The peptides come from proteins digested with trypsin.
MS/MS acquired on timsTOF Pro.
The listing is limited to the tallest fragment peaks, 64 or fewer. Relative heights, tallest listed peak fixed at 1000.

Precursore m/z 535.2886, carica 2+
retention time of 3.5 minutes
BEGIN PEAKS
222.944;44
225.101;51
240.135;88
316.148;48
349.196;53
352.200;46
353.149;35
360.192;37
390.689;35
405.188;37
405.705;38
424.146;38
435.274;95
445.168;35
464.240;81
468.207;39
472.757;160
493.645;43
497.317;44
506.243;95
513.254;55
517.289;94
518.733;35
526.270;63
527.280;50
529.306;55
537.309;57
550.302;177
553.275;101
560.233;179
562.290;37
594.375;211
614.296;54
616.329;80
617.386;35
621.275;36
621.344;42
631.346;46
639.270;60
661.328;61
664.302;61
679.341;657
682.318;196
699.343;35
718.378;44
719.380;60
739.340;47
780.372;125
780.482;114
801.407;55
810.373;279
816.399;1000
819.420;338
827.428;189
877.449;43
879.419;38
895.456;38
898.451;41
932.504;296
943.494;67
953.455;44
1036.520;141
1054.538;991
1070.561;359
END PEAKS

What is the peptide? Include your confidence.
1. HLTSNEQLK | very strong

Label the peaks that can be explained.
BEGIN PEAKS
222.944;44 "?"
225.101;51 "?"
240.135;88 "?"
316.148;48 "?"
349.196;53 "?"
352.200;46 "b3"
353.149;35 "?"
360.192;37 "?"
390.689;35 "?"
405.188;37 "?"
405.705;38 "?"
424.146;38 "?"
435.274;95 "?"
445.168;35 "?"
464.240;81 "?"
468.207;39 "?"
472.757;160 "?"
493.645;43 "?"
497.317;44 "?"
506.243;95 "?"
513.254;55 "?"
517.289;94 "y4"
518.733;35 "?"
526.270;63 "prec-H2O++"
527.280;50 "?"
529.306;55 "?"
537.309;57 "?"
550.302;177 "?"
553.275;101 "b5"
560.233;179 "?"
562.290;37 "?"
594.375;211 "?"
614.296;54 "?"
616.329;80 "?"
617.386;35 "?"
621.275;36 "?"
621.344;42 "?"
631.346;46 "y5"
639.270;60 "?"
661.328;61 "?"
664.302;61 "b6-H2O"
679.341;657 "?"
682.318;196 "b6"
699.343;35 "?"
718.378;44 "y6"
719.380;60 "?"
739.340;47 "?"
780.372;125 "?"
780.482;114 "?"
801.407;55 "y7-H2O"
810.373;279 "b7"
816.399;1000 "?"
819.420;338 "y7"
827.428;189 "?"
877.449;43 "?"
879.419;38 "?"
895.456;38 "?"
898.451;41 "?"
932.504;296 "y8"
943.494;67 "?"
953.455;44 "?"
1036.520;141 "?"
1054.538;991 "?"
1070.561;359 "?"
END PEAKS

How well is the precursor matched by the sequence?
The expected m/z is 535.2855, making the error +5.9 ppm.

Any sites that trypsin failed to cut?
No.